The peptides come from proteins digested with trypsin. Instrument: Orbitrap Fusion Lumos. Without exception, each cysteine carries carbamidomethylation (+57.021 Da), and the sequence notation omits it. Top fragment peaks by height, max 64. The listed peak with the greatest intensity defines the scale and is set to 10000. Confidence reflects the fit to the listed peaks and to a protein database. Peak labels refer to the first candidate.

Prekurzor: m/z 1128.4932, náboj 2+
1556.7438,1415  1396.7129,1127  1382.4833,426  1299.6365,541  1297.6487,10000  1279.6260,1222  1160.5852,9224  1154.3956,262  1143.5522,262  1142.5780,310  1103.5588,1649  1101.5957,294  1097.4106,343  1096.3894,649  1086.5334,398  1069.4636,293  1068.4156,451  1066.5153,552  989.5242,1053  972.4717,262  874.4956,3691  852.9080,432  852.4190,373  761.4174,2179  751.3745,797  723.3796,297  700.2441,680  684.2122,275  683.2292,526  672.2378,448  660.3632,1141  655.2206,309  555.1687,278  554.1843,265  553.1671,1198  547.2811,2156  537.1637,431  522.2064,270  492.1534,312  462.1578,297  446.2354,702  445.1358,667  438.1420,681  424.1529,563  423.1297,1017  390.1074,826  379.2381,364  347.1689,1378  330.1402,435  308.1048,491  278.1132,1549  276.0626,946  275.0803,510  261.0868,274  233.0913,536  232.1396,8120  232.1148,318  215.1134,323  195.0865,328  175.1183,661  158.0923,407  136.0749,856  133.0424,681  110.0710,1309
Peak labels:
175.1183: y1 +R
232.1396: y2 +G
347.1689: y3 +D
446.2354: y4 +V
547.2811: y5 +T
660.3632: y6 +L
761.4174: y7 +T
874.4956: y8 +I
989.5242: y9 +D
1103.5588: y10 +N
1160.5852: y11 +G
1297.6487: y12 +H
1396.7129: y13 +V
1556.7438: y14 +C
852.4190: y15^2 +F
278.1132: b2 +YN
438.1420: b3 +C
553.1671: b4 +D
700.2441: b5 +F
1096.3894: b8 +CVH
1382.4833: b11 +GND
158.0923: y1-NH3
215.1134: y2-NH3
330.1402: y3-NH3
1086.5334: y10-NH3
1142.5780: y11-H2O
1143.5522: y11-NH3
1279.6260: y12-H2O
261.0868: b2-NH3
683.2292: b11-NH3^2
672.2378: a5
195.0865: internal HG
275.0803: internal NC
276.0626: internal CD
308.1048: internal FC
390.1074: internal NCD
423.1297: internal CDF
424.1529: internal HGND
110.0710: imm(H)
133.0424: imm(C(cam))
136.0749: imm(Y)
Putative peptide: YNCDFCVHGNDITLTVDGR
Chance of being right: 0.99
Alternative assignments: nothing close
Modifications: only the fixed ones | Formula: C94H142N28O33S2 | Calculated monoisotopic mass: 2254.9736 Da | Precursor error: -0.8 ppm | Bond coverage: 17 of 18 | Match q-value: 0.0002 | Neutral mass: 2254.972 Da | Order not fixed by the main ion series: Y1-N2